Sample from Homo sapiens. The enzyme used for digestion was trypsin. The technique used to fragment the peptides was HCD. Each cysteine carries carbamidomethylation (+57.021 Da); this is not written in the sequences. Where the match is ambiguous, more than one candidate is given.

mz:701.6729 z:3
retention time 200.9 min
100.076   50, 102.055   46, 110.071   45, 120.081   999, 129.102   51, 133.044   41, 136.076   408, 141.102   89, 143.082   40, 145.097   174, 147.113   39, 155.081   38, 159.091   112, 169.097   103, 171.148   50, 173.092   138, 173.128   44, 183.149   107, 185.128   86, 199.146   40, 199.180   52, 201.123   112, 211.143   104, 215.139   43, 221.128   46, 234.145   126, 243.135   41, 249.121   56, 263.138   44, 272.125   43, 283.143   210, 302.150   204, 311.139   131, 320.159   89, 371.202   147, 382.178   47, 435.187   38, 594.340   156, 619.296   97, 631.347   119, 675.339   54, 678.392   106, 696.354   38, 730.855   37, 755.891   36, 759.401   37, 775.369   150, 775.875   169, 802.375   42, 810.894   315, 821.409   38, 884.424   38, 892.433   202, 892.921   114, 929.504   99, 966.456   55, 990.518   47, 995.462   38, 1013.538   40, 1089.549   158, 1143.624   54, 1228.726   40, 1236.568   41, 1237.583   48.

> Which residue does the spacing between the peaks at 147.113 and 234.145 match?
A residue mass of 87.032, that of serine (S), matches the observed gap of 87.032.

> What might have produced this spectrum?
ATFYAAEIM(+15.99)CGLQFLHSK
Confidence: 0.99

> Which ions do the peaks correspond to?
m/z 102.055: Imm-E
m/z 110.071: Imm-H
m/z 120.081: Imm-F
m/z 129.102: y1-H2O+
m/z 133.044: Imm-C(cam)
m/z 136.076: Imm-Y
m/z 143.082: internal AA
m/z 145.097: a2+
m/z 147.113: y1+
m/z 155.081: b2-H2O+
m/z 173.092: b2+
m/z 215.139: internal EI-CO
m/z 221.128: internal TF-CO
m/z 234.145: y2+
m/z 243.135: internal EI
m/z 249.121: internal TF
m/z 272.125: internal AAE
m/z 283.143: internal FY-CO
m/z 302.150: b3-H2O+
m/z 311.139: internal FY
m/z 320.159: b3+
m/z 371.202: y3+
m/z 435.187: internal YAAE
m/z 631.347: y5+
m/z 675.339: y11++
m/z 730.855: y12-H2O++
m/z 759.401: y6+
m/z 775.369: y13++
m/z 775.875: y13++ 13C
m/z 802.375: y14-NH3++
m/z 810.894: y14++
m/z 892.433: y15++
m/z 929.504: y8+
m/z 1089.549: y9+
m/z 1236.568: y10+

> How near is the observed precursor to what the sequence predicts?
The calculated m/z comes out at 701.6728, for an error of +0.2 ppm.